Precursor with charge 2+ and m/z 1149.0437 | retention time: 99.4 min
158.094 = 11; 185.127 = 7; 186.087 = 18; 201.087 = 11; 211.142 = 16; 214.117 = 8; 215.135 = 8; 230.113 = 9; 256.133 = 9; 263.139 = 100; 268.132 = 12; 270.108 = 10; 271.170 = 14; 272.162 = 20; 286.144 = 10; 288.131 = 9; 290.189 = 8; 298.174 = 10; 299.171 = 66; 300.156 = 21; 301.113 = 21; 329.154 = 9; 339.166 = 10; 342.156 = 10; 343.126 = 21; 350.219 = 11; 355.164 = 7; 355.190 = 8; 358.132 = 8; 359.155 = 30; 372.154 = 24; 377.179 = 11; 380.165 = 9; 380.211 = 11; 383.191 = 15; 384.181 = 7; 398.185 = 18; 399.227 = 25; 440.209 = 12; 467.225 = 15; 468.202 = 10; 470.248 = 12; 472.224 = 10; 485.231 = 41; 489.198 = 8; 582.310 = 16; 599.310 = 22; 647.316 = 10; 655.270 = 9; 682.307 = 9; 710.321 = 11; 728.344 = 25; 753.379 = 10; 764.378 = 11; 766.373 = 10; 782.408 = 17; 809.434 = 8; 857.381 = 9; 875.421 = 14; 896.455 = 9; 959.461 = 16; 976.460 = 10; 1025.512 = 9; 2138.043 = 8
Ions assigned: 158.09 a2, 186.09 b2, 263.14 y2, 298.17 internal PTV, 299.17 b3, 300.16 internal IGE, 339.17 b4-NH3, 377.18 y3, 399.23 internal PSTL, 467.23 b5-H2O, 468.20 b5-NH3, 485.23 b5, 782.41 b8
Best match: NAIGEPTVPSTLAEEFTYNPF - 90%
Modifications: none
Elemental formula: C105H153N23O35
Bonds covered: 6 of 20
Order not fixed by the main ion series: N1-A2, G4-E5, P6-V8, P9-Y18, P20-F21

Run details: Sample origin: Rattus norvegicus. Conditions of this sample: strain: Sprague-Dawley; material: liver tissue. Enzyme used for proteolysis: trypsin. Which instrument? impact II.